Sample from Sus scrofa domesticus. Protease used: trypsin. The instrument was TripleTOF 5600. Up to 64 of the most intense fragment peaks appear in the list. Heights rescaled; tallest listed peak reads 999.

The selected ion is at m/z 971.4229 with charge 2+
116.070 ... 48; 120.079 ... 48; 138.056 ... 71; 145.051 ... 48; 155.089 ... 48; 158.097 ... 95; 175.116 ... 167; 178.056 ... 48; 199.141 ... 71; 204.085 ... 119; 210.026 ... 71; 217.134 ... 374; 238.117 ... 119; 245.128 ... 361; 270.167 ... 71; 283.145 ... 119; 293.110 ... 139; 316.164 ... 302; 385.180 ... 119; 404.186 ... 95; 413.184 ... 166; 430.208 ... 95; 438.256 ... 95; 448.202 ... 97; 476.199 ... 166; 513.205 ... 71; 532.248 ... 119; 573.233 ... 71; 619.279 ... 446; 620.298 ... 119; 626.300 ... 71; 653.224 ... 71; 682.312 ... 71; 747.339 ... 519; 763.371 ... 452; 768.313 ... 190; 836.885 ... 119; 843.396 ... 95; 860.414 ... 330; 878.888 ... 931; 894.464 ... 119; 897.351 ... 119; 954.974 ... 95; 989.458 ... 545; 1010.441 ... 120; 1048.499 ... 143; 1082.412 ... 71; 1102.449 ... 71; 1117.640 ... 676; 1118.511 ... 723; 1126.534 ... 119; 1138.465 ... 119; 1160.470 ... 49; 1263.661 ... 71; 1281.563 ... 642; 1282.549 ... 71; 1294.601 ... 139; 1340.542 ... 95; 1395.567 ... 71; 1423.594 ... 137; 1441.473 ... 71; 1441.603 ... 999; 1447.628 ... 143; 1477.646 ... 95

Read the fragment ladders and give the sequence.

The precursor ion (m/z 971.4229, charge 2+) has a neutral mass of 1940.831 Da.

The y ladder begins at 19.018 (water plus a proton) and is read from the C-terminus:
y1 175.116: +156.098 = R
y3 404.186: +229.070 = tentatively D + N, order unknown
y4 532.248: +128.062 = Q
y5 619.279: +87.031 = S
y6 747.339: +128.060 = Q
y7 860.414: +113.075 = L/I
y8 989.458: +129.044 = E
y9 1118.511: +129.053 = E
y10 1281.563: +163.052 = Y
y11 1441.603: +160.040 = C(+57.02)
End of the y ladder to MH+: 500.24 = a gap that this step does not resolve

b-ion ladder, read starting at the N-terminus, from a single proton (1.007):
b? 283.145: +282.138 = a gap that this step does not resolve
b? 430.208: +147.063 = F
b? 1082.412: +652.204 = a gap that this step does not resolve

Joining the ladders at b 430.208 and y 1441.603: 71.03 = A

These singly charged ions give only part of the sequence: [282.138 Da]FAC(+57.02)YEELQSQ[229.070 Da]R. Leu and Ile weigh the same, so both are written L.

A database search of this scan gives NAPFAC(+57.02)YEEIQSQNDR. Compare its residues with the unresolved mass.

282.138: NAP, 282.133 by calculation
229.070: ND, 229.070 by calculation
Calculated mass 1940.832 Da; observed 1940.831 Da.

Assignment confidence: 99%
Fragment matches:
175.116 → y1
404.186 → y3
532.248 → y4
619.279 → y5
747.339 → y6
860.414 → y7
989.458 → y8
1118.511 → y9
1281.563 → y10
1441.603 → y11
878.888 → y14^2
283.145 → b3
430.208 → b4
1082.412 → b9
843.396 → y7-NH3
1423.594 → y11-H2O
413.184 → b4-NH3
217.134 → int(PF-CO)
245.128 → int(PF)
316.164 → int(APF)
476.199 → int(PFAC(+57.02))
120.079 → imm. F